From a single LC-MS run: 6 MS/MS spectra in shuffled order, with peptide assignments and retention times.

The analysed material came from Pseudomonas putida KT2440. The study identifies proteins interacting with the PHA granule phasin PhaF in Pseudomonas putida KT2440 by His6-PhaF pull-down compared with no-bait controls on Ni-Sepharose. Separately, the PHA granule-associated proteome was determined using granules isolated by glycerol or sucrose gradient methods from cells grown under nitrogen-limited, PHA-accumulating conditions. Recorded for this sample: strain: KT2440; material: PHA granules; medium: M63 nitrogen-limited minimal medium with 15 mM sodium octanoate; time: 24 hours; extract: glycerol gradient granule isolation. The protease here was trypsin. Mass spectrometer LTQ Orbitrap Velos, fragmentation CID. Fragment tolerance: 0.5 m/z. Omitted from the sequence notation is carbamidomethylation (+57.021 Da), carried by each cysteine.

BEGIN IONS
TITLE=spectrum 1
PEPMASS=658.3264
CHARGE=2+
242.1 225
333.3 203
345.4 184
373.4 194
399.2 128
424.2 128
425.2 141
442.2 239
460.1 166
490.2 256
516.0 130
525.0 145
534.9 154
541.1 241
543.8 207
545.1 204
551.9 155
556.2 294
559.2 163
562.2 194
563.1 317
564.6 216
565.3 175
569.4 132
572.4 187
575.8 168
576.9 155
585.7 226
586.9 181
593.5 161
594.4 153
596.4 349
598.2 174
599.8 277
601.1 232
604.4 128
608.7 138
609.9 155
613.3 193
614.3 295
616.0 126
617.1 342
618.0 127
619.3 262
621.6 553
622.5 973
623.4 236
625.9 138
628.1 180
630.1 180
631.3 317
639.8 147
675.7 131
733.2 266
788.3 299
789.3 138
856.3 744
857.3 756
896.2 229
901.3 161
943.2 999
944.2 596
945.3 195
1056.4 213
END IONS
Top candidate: STAISPTAYNYK
Estimated probability: 0.99
Explained peaks:
424.2,y3
856.3,y7
943.2,y8
1056.4,y9
564.6,y10²⁺
373.4,b4
460.1,b5
569.4,y4-H2O
242.1,b3-H2O
442.2,b5-H2O
944.2,y8 13C
Eluted at 39.9 min

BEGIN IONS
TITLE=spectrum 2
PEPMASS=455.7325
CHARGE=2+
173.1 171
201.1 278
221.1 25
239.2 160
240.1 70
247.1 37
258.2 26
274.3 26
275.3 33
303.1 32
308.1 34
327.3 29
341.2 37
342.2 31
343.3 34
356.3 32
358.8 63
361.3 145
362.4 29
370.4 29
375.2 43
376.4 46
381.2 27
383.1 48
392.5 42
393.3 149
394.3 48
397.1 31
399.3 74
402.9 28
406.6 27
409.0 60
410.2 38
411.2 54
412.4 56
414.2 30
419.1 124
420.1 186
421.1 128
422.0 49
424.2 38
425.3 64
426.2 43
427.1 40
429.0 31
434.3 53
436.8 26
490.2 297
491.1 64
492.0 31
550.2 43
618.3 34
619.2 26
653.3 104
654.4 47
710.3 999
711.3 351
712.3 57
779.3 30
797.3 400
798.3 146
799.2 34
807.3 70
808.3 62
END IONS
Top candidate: ISGYESVR
Estimated probability: 0.99
Explained peaks:
274.3,y2
361.3,y3
490.2,y4
653.3,y5
710.3,y6
797.3,y7
201.1,b2
258.2,b3
550.2,b5
779.3,y7-H2O
173.1,a2
362.4,y3 13C
491.1,y4 13C
654.4,y5 13C
711.3,y6 13C
798.3,y7 13C
Eluted at 30.5 min

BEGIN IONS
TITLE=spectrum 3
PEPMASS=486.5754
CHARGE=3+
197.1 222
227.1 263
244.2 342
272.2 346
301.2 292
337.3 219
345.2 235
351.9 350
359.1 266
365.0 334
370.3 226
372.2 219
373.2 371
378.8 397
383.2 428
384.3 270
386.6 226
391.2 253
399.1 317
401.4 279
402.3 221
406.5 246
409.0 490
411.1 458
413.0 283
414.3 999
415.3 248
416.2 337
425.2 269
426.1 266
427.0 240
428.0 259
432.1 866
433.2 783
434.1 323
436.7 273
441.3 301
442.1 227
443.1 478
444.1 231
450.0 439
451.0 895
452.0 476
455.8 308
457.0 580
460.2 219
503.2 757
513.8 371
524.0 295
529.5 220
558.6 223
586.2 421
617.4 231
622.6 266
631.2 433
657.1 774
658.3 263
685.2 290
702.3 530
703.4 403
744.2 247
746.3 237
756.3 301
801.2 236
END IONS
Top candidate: ITDAGQAVAQACPR
Estimated probability: 0.99
Explained peaks:
272.2,y2
432.1,y3
503.2,y4
631.2,y5
702.3,y6
801.2,y7
401.4,y7²⁺
436.7,y8²⁺
529.5,y10²⁺
622.6,y12²⁺
586.2,b6
657.1,b7
756.3,b8
378.8,b8²⁺
414.3,b9²⁺
513.8,b11²⁺
685.2,y6-NH3
197.1,b2-H2O
658.3,b7 13C
Eluted at 35.0 min

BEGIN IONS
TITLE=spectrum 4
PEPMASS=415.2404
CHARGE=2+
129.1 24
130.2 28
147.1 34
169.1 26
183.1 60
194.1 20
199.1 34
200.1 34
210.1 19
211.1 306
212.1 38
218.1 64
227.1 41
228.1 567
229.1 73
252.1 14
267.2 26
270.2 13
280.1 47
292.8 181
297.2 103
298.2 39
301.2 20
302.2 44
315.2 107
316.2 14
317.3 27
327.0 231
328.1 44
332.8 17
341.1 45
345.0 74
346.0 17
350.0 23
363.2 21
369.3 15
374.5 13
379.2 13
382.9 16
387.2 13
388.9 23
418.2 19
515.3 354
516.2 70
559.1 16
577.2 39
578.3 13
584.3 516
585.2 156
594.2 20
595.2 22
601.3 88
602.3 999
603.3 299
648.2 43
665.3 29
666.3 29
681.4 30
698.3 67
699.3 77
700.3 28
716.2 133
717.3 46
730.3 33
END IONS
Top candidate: LNSPTVAK
Estimated probability: 0.99
Explained peaks:
147.1,y1
218.1,y2
317.3,y3
515.3,y5
602.3,y6
716.2,y7
228.1,b2
315.2,b3
129.1,y1-H2O
292.8,y6-H2O²⁺
698.3,y7-H2O
699.3,y7-NH3
211.1,b2-NH3
297.2,b3-H2O
594.2,b6-H2O
595.2,b6-NH3
665.3,b7-H2O
584.3,a6 or y6-H2O
516.2,y5 13C
603.3,y6 13C
700.3,y7-NH3 13C
717.3,y7 13C
Eluted at 24.5 min

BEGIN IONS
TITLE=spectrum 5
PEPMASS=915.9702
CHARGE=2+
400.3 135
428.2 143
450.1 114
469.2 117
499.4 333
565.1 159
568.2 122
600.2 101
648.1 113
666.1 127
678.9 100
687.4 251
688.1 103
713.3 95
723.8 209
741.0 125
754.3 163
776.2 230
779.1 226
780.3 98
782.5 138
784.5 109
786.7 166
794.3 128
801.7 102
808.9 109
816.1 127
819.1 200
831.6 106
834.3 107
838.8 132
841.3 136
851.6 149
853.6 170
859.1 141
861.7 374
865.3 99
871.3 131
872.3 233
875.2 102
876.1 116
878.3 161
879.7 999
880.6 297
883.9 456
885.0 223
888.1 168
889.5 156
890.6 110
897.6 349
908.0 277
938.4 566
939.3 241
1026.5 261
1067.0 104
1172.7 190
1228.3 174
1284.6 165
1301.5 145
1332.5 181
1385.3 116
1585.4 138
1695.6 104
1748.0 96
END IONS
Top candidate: LQASM(+15.99)TMNPQLTAPIAK
Estimated probability: 0.95
Explained peaks:
428.2,y4
499.4,y5
600.2,y6
713.3,y7
841.3,y8
938.4,y9
1284.6,y12
400.3,b4
648.1,b6
779.1,b7
1332.5,b12
875.2,b8-H2O
780.3,b7 13C
939.3,y9 13C
Eluted at 47.0 min

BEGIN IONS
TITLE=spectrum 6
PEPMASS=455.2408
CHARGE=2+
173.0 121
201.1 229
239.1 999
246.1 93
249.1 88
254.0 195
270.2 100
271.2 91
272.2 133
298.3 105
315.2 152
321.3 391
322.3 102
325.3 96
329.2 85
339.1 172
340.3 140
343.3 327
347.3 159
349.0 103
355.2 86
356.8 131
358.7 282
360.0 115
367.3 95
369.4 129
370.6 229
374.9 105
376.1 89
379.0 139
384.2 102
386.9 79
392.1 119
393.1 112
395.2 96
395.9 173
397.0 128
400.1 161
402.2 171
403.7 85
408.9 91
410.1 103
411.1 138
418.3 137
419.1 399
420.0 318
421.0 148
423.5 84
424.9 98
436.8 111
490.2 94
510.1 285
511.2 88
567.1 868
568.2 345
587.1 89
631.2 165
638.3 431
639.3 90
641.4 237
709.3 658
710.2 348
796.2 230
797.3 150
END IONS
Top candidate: LSAAGYTAR
Estimated probability: 0.99
Explained peaks:
246.1,y2
347.3,y3
510.1,y4
567.1,y5
638.3,y6
709.3,y7
796.2,y8
201.1,b2
272.2,b3
343.3,b4
400.1,b5
254.0,b3-H2O
173.0,a2
511.2,y4 13C
568.2,y5 13C
639.3,y6 13C
710.2,y7 13C
797.3,y8 13C
Eluted at 30.8 min